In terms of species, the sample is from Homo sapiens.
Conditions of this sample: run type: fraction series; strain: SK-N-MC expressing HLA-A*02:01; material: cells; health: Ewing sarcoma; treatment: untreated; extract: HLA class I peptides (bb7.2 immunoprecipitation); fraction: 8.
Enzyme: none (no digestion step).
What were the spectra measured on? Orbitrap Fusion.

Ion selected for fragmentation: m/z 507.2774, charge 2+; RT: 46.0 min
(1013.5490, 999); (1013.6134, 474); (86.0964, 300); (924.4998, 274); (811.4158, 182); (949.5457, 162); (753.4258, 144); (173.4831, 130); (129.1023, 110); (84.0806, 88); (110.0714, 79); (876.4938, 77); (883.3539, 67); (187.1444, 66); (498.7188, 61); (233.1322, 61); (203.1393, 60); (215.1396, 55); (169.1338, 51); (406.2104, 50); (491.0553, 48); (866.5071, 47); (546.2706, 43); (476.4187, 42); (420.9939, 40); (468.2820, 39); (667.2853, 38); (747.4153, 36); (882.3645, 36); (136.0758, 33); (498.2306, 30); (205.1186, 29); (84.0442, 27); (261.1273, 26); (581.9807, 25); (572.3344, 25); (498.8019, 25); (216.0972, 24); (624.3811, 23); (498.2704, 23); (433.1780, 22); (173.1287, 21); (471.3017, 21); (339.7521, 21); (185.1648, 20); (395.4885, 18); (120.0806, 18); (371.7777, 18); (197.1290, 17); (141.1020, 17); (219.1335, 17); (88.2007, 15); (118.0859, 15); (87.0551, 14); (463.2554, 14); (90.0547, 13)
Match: M(+15.99)LERPPALA (prob. 0.99)
Mass error: +2.7 ppm; Intensity explained: 53%; Bond coverage: 6 of 8; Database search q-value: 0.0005; Species: Homo sapiens; Observed mass: 1012.540 Da
Ion assignments: 84.0442 E-H2O immonium; 86.0964 L/I immonium; 90.0547 y(1); 197.1290 b(2)-CH4SO; 203.1393 y(2); 233.1322 a(2); 261.1273 b(2); 406.2104 b(7)^2+; 468.2820 y(5); 498.2704 p-H2O^2+; 546.2706 b(4); 624.3811 y(6); 747.4153 b(7)-CH4SO; 753.4258 y(7); 811.4158 b(7); 866.5071 y(8); 924.4998 b(8); 1013.5490 p